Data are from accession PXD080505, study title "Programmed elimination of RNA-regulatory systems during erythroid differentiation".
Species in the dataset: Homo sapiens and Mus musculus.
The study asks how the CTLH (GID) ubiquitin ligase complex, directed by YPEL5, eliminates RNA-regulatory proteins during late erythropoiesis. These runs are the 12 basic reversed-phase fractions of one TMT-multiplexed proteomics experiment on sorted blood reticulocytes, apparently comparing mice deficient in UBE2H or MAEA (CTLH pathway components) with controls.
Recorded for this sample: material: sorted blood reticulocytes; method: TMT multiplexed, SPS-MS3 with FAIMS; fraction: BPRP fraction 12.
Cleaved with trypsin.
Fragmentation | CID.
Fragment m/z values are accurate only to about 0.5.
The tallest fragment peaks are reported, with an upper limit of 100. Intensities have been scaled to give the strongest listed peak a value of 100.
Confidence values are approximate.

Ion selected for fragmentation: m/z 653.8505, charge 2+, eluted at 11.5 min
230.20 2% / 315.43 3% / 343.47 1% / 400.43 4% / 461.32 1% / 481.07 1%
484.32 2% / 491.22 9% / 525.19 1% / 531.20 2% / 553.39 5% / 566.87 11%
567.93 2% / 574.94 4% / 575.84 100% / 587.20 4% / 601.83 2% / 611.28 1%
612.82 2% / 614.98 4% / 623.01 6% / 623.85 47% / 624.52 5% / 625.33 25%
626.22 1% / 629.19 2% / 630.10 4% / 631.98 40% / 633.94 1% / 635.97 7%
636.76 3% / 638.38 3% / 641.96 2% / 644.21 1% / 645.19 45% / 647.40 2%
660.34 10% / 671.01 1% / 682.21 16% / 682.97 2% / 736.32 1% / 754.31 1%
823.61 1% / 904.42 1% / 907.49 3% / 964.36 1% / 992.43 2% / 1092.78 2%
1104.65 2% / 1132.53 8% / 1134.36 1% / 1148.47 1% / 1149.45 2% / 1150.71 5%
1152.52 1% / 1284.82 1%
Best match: (tmt)-LTSEPQPQR, carrying a sodium ion in place of a proton (+21.982 Da) at an undetermined site (strong)
Neutral mass: 1305.686 Da
Labelled peaks: y5 at 625.33, b4 at 682.21, b6 at 907.49, b8 at 1132.53, parent-H2O²⁺ at 645.19, y5 iso1 at 626.22